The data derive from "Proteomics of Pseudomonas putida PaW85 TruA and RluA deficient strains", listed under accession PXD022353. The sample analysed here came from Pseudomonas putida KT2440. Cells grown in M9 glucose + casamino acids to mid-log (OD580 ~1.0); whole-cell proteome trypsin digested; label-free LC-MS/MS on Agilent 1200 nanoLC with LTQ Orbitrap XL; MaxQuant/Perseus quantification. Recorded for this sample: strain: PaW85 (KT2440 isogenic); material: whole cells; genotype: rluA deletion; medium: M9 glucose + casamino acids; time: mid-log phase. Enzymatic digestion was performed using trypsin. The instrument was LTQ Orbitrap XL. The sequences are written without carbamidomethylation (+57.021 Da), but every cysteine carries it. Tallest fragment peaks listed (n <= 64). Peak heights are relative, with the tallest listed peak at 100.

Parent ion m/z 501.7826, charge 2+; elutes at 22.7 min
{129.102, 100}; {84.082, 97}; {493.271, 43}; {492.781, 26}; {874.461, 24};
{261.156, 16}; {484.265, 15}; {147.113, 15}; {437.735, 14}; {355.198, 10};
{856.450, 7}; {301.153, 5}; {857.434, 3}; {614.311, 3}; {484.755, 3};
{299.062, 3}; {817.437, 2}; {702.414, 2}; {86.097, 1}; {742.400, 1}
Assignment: KGDAEKINK
ID confidence: 0.99
Runners-up: none in contention
Chemical formula: C42H75N13O15 | Mass error: +0.1 ppm | Intensity explained: 91% | Backbone bonds with an ion: 5 of 8 | Taxon: Pseudomonas putida | Measured neutral mass: 1001.551 Da
Annotation:
imm K-NH3 84.082
imm L/I 86.097
y1-H2O 129.102
y1 147.113
y2 261.156
b3 301.153
y8^2 437.735
precursor-H2O^2 492.781
precursor-NH3^2 493.271
y6 702.414
y7 817.437
b8 856.450
y8-NH3 857.434
y8 874.461